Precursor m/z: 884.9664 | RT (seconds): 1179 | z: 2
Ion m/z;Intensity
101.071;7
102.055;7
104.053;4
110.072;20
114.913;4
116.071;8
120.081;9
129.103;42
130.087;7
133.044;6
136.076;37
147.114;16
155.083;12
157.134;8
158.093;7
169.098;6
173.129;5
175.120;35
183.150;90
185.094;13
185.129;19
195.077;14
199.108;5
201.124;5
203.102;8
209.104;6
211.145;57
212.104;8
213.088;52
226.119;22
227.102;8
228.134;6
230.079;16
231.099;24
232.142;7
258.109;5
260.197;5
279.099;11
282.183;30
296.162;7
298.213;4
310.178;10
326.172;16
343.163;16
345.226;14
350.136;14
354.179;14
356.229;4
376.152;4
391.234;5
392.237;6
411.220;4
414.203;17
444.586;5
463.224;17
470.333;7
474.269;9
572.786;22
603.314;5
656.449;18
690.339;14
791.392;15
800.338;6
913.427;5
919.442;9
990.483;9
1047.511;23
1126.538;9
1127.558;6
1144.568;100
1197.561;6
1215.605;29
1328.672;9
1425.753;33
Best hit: ETIPIAPGAQTSEELGR
Chance of being right: 99%
Molecular formula: C75H125N21O28; Error: +10.1 ppm; Intensity explained: 63%; Bond coverage: 15 of 16; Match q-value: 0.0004; Precursor neutral mass: 1767.918 Da
Assignments: imm. Q = 101.07 | a1 = 102.06 | internal PG = 155.08 | internal IA-CO = 157.13 | y1-NH3 = 158.09 | internal AP = 169.10 | y1 = 175.12 | internal IP-CO = 183.15 | internal IA = 185.13 | a2 = 203.10 | internal IP = 211.15 | b2-H2O = 213.09 | internal APG = 226.12 | b2 = 231.10 | y2 = 232.14 | internal PIA = 282.18 | b3-H2O = 326.17 | y3 = 345.23 | internal PGAQ = 354.18 | y4 = 474.27 | y11^2+ = 572.79 | y5 = 603.31 | y6 = 690.34 | y7 = 791.39 | y8 = 919.44 | y9 = 990.48 | y10 = 1047.51 | y11 = 1144.57 | y12 = 1215.61 | y13 = 1328.67 | y14 = 1425.75

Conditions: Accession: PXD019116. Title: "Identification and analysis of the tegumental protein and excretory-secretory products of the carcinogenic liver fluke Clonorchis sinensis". The study's record names Rattus norvegicus and Clonorchis sinensis. Proteins in urea lysis buffer were acetone precipitated, reduced, alkylated and trypsin digested, then desalted on Strata X SPE. NanoLC (EASY-nLC 1000, C18) coupled to an LTQ Orbitrap Elite, data-dependent top-20 HCD. Conditions of this sample: time: adult stage. The proteins underwent trypsin digestion. Measured on LTQ Orbitrap Elite.